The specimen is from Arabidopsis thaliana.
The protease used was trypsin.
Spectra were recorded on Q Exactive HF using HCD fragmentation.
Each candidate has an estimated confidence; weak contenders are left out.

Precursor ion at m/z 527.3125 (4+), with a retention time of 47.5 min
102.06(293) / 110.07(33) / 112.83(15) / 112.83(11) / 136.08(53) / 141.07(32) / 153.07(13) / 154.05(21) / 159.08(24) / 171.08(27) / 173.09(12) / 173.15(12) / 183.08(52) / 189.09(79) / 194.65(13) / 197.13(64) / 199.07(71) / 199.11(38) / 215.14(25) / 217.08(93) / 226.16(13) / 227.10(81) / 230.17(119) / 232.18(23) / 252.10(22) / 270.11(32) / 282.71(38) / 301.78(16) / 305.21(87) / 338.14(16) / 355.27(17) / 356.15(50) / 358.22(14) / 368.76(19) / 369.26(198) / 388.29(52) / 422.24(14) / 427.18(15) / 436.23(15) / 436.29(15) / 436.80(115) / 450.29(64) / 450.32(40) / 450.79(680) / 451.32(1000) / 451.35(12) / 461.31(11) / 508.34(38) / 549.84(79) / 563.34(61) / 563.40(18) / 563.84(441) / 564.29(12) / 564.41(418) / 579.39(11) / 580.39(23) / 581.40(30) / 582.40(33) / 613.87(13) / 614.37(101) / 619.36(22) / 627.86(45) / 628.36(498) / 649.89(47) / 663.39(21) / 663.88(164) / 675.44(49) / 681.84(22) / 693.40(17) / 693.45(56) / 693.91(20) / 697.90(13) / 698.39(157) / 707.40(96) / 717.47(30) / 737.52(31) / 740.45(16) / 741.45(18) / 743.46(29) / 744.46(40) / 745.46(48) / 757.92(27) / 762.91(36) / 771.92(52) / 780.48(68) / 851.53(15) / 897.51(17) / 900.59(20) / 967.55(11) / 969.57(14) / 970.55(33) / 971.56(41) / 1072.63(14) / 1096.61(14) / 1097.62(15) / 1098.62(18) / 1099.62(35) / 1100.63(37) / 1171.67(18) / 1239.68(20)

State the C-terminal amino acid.
Lysine, symbol K.

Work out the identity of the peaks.
451.32: y1
450.79: b2 2+
628.36: b5 2+
563.84: b4 2+
564.41: y2
102.06: imm. E
369.26: b1 2+
663.88: b6 2+
698.39: b7-H2O 2+
707.40: b7 2+
217.08: internal-SE
305.21: intact tag
227.10: internal-PE
189.09: internal-SE-CO
199.07: internal-SE-H2O
780.48: y4
693.45: y3
136.08: imm. Y
771.92: b8 2+
356.15: internal-PEE
675.44: y3-H2O
199.11: internal-PE-CO
282.71: y2 2+
762.91: b8-H2O 2+
141.07: internal-AS-H2O
737.52: b1
159.08: internal-AS
619.36: b5-H2O 2+
338.14: internal-PEE-H2O
427.18: internal-PEEA
226.16: y1 2+

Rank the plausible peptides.
(tmtpro)-K(tmtpro)YPEEASELK(tmtpro) (very strong, 99%)

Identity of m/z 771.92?
At m/z 771.92: b8 2+, corresponding to the first 8 residues (KYPEEASE), charge 2+.

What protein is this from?
Transketolase-1, chloroplastic (TKL-1, Q8RWV0), residues 397 to 406 (other genes whose proteins hold it: 1).

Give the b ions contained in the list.
b1, b2, b4, b5, b6, b7 and b8.

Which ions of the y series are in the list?
y1, y2, y3 and y4.